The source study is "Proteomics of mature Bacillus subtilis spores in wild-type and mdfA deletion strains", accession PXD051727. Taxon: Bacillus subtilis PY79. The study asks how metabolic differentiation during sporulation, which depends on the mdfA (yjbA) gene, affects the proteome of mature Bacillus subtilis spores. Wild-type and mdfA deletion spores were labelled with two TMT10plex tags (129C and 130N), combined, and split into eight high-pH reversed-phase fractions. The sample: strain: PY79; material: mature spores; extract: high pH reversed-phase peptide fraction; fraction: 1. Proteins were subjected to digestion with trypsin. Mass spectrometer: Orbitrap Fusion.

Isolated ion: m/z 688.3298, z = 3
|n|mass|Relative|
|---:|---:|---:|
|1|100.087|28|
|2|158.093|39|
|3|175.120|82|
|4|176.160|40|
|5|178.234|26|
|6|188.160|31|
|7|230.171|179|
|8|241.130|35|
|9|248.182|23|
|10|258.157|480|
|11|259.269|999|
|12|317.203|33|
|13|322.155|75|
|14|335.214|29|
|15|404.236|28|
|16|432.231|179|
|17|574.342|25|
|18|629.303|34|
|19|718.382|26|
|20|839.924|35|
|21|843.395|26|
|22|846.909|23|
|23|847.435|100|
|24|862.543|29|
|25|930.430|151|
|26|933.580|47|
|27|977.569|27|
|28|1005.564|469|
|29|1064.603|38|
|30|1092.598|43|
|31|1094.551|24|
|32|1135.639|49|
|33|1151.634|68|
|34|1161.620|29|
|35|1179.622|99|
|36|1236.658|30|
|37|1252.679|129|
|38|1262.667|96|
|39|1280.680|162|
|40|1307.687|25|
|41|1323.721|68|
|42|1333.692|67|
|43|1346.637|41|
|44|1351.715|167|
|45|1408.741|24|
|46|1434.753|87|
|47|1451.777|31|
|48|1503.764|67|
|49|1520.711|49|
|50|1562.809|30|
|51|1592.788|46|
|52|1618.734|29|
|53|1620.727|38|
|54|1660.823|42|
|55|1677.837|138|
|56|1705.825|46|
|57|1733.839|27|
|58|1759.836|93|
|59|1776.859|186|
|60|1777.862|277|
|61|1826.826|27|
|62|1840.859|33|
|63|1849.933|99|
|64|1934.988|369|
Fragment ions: 158.093: y1-NH3 | 175.120: y1 | 230.171: intact tag | 258.157: y2-CH4SO | 317.203: b1 | 322.155: y2 | 404.236: a2 | 432.231: b2 | 574.342: internal DK(tmt)T | 977.569: a5 | 1005.564: b5 | 1064.603: a6 | 1092.598: b6 | 1151.634: a7 | 1161.620: b7-H2O | 1179.622: b7 | 1252.679: a8 | 1262.667: b8-H2O | 1280.680: b8 | 1323.721: a9 | 1351.715: b9 | 1434.753: b10-CH4SO | 1562.809: b11-CH4SO | 1677.837: b12-CH4SO
Proposed sequence: (tmt)-SDK(tmt)TDSSTAM(ox)QDM(ox)R (confidence 99%)
PTMs: a TMT 6/10/11-plex tag on the N-terminus, a TMT 6/10/11-plex tag on K3, oxidation on M10 and oxidation on M13 | Chemical formula: C75[13C]8H141N21[15N]2O33S2 | Protein: Uncharacterized protein YtxH (ytxH, P40780) | Residues: 101-114 | Protein's organism: Bacillus subtilis | Observed mass: 2061.968 Da